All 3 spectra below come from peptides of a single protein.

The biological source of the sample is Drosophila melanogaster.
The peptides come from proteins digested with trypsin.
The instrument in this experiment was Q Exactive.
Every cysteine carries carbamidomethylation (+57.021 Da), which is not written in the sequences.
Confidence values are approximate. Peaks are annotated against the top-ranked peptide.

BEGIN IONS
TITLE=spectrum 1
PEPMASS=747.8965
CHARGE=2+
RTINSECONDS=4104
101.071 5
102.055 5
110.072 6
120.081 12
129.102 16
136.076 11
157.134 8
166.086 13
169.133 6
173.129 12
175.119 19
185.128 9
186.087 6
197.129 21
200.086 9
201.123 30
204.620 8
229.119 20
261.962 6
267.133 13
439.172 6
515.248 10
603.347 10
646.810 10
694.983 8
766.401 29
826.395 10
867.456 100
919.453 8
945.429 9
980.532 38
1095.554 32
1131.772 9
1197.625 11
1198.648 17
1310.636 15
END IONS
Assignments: {"y1": 175.119, "y5": 603.347, "y6": 766.401, "y7": 867.456, "y8": 980.532, "y9": 1095.554, "y11": 1310.636, "b2": 185.128, "b5": 515.248, "a2": 157.134, "internal SI-CO": 173.129, "internal AN": 186.087, "internal SI": 201.123, "internal DI": 229.119, "imm(Y)": 136.076}
Possible identities: {"IANTDITYSILDR": "almost certain"}

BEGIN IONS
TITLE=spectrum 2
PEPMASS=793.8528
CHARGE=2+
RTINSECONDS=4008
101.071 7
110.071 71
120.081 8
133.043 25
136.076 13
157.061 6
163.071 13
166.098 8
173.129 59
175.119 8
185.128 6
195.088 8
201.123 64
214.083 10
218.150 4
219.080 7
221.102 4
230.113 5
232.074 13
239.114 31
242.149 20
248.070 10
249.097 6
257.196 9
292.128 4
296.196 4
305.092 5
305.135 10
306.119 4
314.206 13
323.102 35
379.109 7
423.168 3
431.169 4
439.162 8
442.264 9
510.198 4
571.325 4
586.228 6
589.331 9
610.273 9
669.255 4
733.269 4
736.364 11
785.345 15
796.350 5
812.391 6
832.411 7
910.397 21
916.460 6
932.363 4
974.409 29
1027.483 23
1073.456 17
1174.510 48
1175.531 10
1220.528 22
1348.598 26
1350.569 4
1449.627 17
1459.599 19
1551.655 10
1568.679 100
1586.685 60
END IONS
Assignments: {"y1": 175.119, "y5": 610.273, "y6": 796.350, "y7": 910.397, "y8": 1073.456, "y9": 1220.528, "y10": 1348.598, "y11": 1449.627, "b2": 239.114, "b2-H2O": 221.102, "precursor-NH3 2+": 785.345, "precursor": 1586.685, "imm(Q)": 101.071, "imm(H)": 110.071, "imm(F)": 120.081, "imm(C(cam))": 133.043, "imm(Y)": 136.076}
Possible identities: {"HTQFYNWCFGAR": "almost certain"}

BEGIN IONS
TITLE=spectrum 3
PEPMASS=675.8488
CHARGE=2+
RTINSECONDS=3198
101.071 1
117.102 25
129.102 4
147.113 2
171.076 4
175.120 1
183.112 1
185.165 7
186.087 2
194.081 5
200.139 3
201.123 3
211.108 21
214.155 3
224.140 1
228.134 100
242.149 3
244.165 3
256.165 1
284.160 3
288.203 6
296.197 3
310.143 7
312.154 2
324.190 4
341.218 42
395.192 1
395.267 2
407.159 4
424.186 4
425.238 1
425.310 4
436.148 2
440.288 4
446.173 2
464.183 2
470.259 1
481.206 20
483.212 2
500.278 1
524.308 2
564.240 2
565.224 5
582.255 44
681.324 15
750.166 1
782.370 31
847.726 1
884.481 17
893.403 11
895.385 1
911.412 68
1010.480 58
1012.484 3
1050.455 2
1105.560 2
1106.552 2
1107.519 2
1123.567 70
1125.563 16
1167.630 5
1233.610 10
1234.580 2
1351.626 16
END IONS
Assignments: {"y1": 147.113, "y2": 310.143, "y3": 424.186, "y4": 481.206, "y5": 582.255, "y6": 681.324, "y7": 782.370, "y8": 911.412, "y9": 1010.480, "y10": 1123.567, "b2": 228.134, "b3": 341.218, "b4": 440.288, "y1-H2O": 129.102, "y3-NH3": 407.159, "y4-NH3": 464.183, "y5-H2O": 564.240, "y5-NH3": 565.224, "y8-H2O": 893.403, "y10-H2O": 1105.560, "y11-H2O": 1233.610, "b2-NH3": 211.108, "b3-NH3": 324.190, "a2": 200.139, "internal TV-H2O": 183.112, "internal TV": 201.123, "internal QL-CO": 214.155, "internal QL": 242.149, "internal TGNM[+31.9898]": 436.148, "internal QLVE": 470.259, "imm(Q)": 101.071}
Possible identities: {"VQLVETVTGNM[+31.9898]K": "highly likely"}

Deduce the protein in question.
Male fertility factor kl3 (kl-3, A8Y5B7).